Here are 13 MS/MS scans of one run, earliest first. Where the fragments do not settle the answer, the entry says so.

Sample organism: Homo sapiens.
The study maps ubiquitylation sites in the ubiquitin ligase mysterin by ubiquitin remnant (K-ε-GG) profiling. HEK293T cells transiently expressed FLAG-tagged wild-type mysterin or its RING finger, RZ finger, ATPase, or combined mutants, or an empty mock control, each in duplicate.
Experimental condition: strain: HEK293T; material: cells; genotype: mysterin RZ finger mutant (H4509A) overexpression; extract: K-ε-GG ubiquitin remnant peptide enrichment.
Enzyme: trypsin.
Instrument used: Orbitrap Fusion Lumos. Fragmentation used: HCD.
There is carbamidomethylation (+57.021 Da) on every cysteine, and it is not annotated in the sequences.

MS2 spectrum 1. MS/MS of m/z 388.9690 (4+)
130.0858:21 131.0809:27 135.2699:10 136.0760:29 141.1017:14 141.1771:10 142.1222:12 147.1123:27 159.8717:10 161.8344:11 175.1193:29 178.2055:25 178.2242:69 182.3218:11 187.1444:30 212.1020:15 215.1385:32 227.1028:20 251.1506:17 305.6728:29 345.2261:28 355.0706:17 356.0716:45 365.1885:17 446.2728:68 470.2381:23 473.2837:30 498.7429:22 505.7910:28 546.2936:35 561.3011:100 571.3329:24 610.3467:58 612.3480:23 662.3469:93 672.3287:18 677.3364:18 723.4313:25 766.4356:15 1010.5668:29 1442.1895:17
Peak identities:
175.12  y1+ +R
345.23  y3+ +GI
473.28  y4+ +Q
610.35  y5+ +H
305.67  y5++
723.43  y6+ +I
1010.57  y9+ +SSL
505.79  y9++
212.10  b3-H2O+
131.08  a2+
Proposed peptide: ASAAK[GG]SSLIHQGIR
Match probability: 0.90
Share of listed intensity explained: 25%; Observed mass: 1551.847 Da

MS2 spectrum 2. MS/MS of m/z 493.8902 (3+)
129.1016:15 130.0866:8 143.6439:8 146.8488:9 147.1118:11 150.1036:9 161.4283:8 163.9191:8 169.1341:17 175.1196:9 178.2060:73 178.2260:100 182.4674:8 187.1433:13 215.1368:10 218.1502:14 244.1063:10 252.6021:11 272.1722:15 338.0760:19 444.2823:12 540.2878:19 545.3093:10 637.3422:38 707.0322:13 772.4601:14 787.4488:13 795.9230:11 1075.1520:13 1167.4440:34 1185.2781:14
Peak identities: no ion series assigned
Proposed peptide: none found
Observed mass: 1478.649 Da

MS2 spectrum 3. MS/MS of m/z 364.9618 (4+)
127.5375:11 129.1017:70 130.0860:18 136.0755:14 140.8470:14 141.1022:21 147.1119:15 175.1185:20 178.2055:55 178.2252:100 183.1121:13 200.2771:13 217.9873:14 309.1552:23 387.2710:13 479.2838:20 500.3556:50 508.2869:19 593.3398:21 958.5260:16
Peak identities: no ion series assigned
Proposed peptide: no reliable match
Observed mass: 1455.818 Da

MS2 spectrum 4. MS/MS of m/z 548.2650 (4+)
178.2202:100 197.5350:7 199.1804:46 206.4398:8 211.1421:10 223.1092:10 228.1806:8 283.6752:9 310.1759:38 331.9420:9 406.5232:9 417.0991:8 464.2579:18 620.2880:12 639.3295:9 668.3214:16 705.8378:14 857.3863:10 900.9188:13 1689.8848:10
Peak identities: no ion series assigned
Proposed peptide: no confident match
Observed mass: 2189.031 Da

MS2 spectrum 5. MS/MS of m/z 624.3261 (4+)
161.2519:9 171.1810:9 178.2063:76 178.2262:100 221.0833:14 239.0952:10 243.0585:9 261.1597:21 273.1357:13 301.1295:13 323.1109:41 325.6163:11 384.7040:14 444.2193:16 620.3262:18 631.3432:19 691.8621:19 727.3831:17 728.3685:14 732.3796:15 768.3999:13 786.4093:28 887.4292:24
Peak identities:
631.34  y6+
768.40  y7+ +H
384.70  y7++
691.86  y12++
727.38  y13++ +A
786.41  y22+++
301.13  b2+ +HY
273.14  a2+
Proposed peptide: HYGGLTGLNKAETAAK[GG]HGEAQVK
Match probability: 0.70
Alternative assignments: HYGGLTGLNK[GG]AETAAKHGEAQVK, probability 0.15
The doubt is over which residue is modified.
Observed mass: 2493.275 Da

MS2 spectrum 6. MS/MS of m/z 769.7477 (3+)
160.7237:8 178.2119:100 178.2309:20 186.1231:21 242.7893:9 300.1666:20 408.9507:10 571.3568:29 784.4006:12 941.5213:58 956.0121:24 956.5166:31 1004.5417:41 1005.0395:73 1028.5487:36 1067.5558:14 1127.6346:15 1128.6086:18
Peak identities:
571.36  y5+
941.52  y8+ +PCL
1028.55  y9+ +S
1127.63  y10+ +V
956.01  y16++
1004.54  y17++ +P
186.12  b2+ +GK
300.17  b3+ +N
784.40  int(PPEFAK[GG])
956.52  y16++ M+1
1005.04  y17++ M+1
Proposed peptide: GKNPPPEFAK[GG]VSPCLPVLSR
Match probability: 0.85
Share of listed intensity explained: 67%; Observed mass: 2306.221 Da

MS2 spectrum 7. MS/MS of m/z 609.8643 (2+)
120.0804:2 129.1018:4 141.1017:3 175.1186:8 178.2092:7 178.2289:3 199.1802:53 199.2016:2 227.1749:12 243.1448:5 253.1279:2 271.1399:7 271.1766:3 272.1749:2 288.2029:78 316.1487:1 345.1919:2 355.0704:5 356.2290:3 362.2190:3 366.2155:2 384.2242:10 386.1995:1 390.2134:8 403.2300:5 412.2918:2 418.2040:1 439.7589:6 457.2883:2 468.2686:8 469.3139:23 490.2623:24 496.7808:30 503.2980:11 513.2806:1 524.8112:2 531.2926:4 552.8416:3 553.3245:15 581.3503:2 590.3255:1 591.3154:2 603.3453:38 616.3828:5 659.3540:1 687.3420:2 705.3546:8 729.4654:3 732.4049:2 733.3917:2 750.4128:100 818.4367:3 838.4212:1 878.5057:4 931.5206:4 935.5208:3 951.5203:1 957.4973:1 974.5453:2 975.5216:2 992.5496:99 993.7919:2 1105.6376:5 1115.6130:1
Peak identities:
175.12  y1+ +R
288.20  y2+ +L
403.23  y3+ +D
490.26  y4+ +S
603.35  y5+ +L
750.41  y6+ +F
992.55  y7+ +K[GG]
496.78  y7++
1105.64  y8+ +I
553.32  y8++
227.17  b2+ +LI
469.31  b3+ +K[GG]
616.38  b4+ +F
729.47  b5+ +L
931.52  b7+ +SD
271.18  y2-NH3+
386.20  y3-NH3+
732.40  y6-H2O+
733.39  y6-NH3+
974.55  y7-H2O+
975.52  y7-NH3+
356.23  b5-H2O++
199.18  a2+
316.15  int(LSD)
362.22  int(K[GG]F-CO)
390.21  int(K[GG]F)
503.30  int(IK[GG]F)
590.33  int(K[GG]FLS)
120.08  imm(F)
Proposed peptide: LIK[GG]FLSDLR
Match probability: 0.99
Share of listed intensity explained: 82%; Observed mass: 1217.714 Da

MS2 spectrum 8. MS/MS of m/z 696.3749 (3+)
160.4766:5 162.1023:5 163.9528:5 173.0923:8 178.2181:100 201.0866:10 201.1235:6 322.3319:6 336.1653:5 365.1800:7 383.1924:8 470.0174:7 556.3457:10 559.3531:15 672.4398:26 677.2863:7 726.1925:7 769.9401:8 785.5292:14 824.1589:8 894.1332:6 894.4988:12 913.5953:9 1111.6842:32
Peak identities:
559.35  y4+
672.44  y5+ +L
785.53  y6+ +I
913.60  y7+ +Q
1111.68  y9+ +PT
556.35  y9++
894.50  y15++
201.09  b2+ +EA
383.19  b4-H2O+
173.09  a2+
201.12  int(VT)
Proposed peptide: EAVTFDQANPTQILGK[GG]LK
Match probability: 0.90
Share of listed intensity explained: 46%; Observed mass: 2086.103 Da

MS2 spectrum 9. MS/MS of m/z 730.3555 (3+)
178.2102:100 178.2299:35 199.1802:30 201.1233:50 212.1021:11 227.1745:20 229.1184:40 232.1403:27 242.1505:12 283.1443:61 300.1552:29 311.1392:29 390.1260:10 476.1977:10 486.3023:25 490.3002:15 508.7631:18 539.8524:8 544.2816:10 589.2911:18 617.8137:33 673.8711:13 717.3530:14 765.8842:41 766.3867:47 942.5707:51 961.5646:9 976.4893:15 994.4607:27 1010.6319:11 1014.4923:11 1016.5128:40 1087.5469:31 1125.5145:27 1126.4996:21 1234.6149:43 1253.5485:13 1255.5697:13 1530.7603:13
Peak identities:
994.46  y8+
1125.51  y9+ +M
1253.55  y10+ +Q
311.14  b2+ +YF
589.29  b9-H2O++
283.14  a2+
Proposed peptide: YFLQAAK[GG]QMDSNWTLMK
Match probability: 0.75
Alternative assignments: YFLQAAKQMDSNWTLMK[GG], probability 0.10
The doubt is over which residue is modified.
Observed mass: 2188.045 Da

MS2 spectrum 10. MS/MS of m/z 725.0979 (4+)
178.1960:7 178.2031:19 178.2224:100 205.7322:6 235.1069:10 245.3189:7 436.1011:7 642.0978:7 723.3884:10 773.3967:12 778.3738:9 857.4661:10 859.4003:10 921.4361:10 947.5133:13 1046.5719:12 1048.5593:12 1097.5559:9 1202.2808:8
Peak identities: no ion series assigned
Proposed peptide: unassigned
Observed mass: 2896.362 Da

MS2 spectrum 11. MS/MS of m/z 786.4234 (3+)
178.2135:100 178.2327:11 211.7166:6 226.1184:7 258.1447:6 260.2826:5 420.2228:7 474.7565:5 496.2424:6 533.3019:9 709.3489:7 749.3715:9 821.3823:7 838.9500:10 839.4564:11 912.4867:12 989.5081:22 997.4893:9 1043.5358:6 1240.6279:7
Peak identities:
496.24  y4+
749.37  y7+ +GPV
997.49  y9+ +TF
838.95  y14++
912.49  y15++ +F
258.14  b3+ +GVT
839.46  y14++ M+1
Proposed peptide: GVTYLFPIQVK[GG]TFGPVYEGK
Match probability: 0.85
Share of listed intensity explained: 24%; Observed mass: 2356.248 Da

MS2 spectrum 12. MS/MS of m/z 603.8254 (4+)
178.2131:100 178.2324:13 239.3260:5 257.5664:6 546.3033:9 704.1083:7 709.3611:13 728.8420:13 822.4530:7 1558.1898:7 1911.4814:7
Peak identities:
546.30  y3+ +EK[GG]R
709.36  y4+ +Y
822.45  y5+ +L
Proposed peptide: QIKPYTLMSMVANLLYEK[GG]R
Match probability: 0.60
Observed mass: 2411.272 Da

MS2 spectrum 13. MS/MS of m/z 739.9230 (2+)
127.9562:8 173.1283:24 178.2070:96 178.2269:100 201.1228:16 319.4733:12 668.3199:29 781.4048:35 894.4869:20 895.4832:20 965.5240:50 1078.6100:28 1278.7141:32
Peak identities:
668.32  y5+
781.40  y6+ +I
894.49  y7+ +L
965.52  y8+ +A
1078.61  y9+ +L
1278.71  y11+ +SL
201.12  b2+ +TV
173.13  a2+
895.48  y7+ M+1
Proposed peptide: TVSLLALIMAYQR
Match probability: 0.99
Share of listed intensity explained: 54%; Observed mass: 1477.831 Da